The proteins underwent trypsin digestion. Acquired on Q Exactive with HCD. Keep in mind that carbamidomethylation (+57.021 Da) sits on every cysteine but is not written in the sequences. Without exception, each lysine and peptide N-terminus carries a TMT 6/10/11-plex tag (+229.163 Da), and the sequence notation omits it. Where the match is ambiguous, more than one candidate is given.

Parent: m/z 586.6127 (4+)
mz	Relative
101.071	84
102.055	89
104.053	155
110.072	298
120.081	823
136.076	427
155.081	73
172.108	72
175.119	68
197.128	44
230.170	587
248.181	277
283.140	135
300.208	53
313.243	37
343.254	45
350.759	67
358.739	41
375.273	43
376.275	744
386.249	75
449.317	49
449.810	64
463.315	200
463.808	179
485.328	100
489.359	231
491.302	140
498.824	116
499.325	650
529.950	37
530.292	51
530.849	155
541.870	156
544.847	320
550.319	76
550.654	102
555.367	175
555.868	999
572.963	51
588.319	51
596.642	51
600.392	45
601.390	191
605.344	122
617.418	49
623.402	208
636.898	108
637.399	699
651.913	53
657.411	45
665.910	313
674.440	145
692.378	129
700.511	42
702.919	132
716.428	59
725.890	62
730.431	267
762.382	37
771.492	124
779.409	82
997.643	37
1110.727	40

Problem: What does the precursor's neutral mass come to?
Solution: The value is 2342.422 Da, the product of (m/z − 1.00728) and 4.

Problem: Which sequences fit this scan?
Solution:
1) LKPQYLEELPGQLK	high, 99%

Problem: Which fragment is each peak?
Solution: 376.275 y(1); 489.359 y(2); 617.418 y(3); 674.440 y(4); 771.492 y(5); 386.249 y(5) 2+; 343.254 b(1); 700.511 b(2); 350.759 b(2) 2+; 463.315 b(4) 2+; 544.847 b(5) 2+; 601.390 b(6) 2+; 665.910 b(7) 2+; 730.431 b(8) 2+; 600.392 y(3)-NH3; 657.411 y(4)-NH3; 283.140 internal PGQ; 101.071 imm(Q); 102.055 imm(E); 136.076 imm(Y); 230.170 whole tag

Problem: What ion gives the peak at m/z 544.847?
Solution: At m/z 544.847 the ion is b(5) 2+, which denotes the first 5 residues (LKPQY), charge 2+.